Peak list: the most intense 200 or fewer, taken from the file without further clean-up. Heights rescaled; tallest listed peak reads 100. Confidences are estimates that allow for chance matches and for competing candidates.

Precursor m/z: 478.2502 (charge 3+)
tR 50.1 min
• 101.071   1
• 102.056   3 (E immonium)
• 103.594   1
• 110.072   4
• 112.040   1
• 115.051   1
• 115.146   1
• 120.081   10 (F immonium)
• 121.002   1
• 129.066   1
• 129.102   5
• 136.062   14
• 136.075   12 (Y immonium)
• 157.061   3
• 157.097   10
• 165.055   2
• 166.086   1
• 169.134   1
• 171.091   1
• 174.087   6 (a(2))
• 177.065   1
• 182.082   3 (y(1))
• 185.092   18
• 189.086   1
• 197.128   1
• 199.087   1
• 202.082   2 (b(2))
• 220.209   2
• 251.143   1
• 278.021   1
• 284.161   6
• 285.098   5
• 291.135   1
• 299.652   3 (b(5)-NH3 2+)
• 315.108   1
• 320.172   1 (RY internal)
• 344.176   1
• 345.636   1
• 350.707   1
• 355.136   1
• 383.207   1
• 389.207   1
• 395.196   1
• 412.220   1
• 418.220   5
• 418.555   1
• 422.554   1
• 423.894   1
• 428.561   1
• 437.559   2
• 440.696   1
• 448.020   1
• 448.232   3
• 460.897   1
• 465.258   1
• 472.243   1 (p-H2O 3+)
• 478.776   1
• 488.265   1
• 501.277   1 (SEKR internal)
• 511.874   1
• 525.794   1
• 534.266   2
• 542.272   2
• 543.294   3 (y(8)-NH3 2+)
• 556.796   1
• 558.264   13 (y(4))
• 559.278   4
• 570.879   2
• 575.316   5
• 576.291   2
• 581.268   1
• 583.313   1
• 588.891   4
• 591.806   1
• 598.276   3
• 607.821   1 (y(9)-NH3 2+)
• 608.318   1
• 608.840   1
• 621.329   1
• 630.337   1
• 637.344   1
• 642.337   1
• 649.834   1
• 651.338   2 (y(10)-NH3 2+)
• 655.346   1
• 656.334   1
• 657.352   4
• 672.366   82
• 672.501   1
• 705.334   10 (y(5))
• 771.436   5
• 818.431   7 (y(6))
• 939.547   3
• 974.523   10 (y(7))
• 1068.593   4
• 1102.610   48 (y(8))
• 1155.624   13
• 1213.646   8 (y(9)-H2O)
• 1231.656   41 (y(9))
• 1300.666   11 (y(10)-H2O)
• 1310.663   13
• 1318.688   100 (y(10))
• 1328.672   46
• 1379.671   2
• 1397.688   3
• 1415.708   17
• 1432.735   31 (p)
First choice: NSEKRLFGRYY, probability 99%
Explained intensity: 49%
Cleavages seen: 8 of 10
Protein: Dedicator of cytokinesis protein 10 (DOCK10, Q96BY6)
Residues: 1868-1878
Protein's organism: Homo sapiens
Precursor neutral mass: 1431.729 Da

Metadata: Species sampled: Homo sapiens. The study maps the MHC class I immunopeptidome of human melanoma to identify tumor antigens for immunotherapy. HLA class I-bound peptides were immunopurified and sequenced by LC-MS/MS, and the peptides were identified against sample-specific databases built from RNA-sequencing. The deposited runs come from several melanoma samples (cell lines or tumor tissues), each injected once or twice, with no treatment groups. Note that the peptides were measured with no protease digestion. Instrument: orbitrap.